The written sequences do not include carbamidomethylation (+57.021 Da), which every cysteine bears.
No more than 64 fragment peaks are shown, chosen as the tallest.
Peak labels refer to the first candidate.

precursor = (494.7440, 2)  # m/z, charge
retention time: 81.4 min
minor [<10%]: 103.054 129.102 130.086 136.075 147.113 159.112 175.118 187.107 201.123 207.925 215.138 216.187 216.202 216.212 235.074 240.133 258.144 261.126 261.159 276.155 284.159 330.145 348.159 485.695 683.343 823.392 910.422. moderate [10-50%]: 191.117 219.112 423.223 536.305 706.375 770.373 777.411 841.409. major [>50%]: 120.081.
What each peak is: 147.11 y1; 276.16 y2; 423.22 y3; 536.31 y4; 683.34 y5; 770.37 y6; 841.41 y7; 219.11 b2; 129.10 y1-H2O; 130.09 y1-NH3; 258.14 y2-H2O; 706.38 y6-CH4SO; 777.41 y7-CH4SO; 823.39 y7-H2O; 191.12 a2; 235.07 int(SM(ox)); 261.13 int(M(ox)L); 261.16 int(LF); 330.15 int(SM(ox)L-H2O); 348.16 int(SM(ox)L); 120.08 immonium F
Candidate sequences:
  FASM(ox)LFEK (almost certain)
PTMs: oxidation on M4
Mass error: -0.1 ppm
Cleavages seen: 7 of 7
Source protein: ATP-dependent RNA helicase DeaD (NAMH_1555, B9L6F6)
Protein positions: 407-414
Order not shown by the fragments: none

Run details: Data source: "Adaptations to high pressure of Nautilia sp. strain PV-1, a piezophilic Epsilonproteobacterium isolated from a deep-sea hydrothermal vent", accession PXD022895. Sample: Nautilia sp. PV-1. Conditions of this sample: strain: PV-1; material: cells; genome: NZ_CP026530. The digesting enzyme was trypsin. Instrument for these spectra: Q Exactive HF.